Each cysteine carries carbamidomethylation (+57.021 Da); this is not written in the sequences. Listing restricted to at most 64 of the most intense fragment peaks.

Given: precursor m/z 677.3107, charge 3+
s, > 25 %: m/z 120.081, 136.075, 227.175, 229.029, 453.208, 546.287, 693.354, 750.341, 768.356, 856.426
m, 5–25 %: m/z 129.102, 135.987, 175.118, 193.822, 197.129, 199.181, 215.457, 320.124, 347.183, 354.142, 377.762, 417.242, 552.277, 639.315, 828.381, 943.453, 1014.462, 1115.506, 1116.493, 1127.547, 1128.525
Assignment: SEHVVSEFGDSYFEELR
How sure: 0.99
Also possible: none
Modified residues: none
Precursor mass error: +1.9 ppm
From protein: Rho guanine nucleotide exchange factor 25 (ARHGEF25, Q86VW2)
Residues: 259-275
Residues whose order the peaks leave open: S1-H3, G9-D10, E15-L16
Peak labels:
y1 175.12
y3 417.24
y4 546.29
y5 693.35
y5^2 347.18
y6 856.43
y7 943.45
y9 1115.51
b3 354.14
b4 453.21
b5 552.28
b6 639.32
b7 768.36
b7-18 750.34
internal FGD 320.12
immonium F 120.08
immonium Y 136.08

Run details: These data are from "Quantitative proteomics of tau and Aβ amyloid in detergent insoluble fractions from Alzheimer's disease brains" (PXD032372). The sample was prepared from Homo sapiens. Recorded for this sample: material: frontal cortex; clinical group: Alzheimer's disease. Digested with trypsin. These are HCD spectra acquired on Orbitrap Eclipse.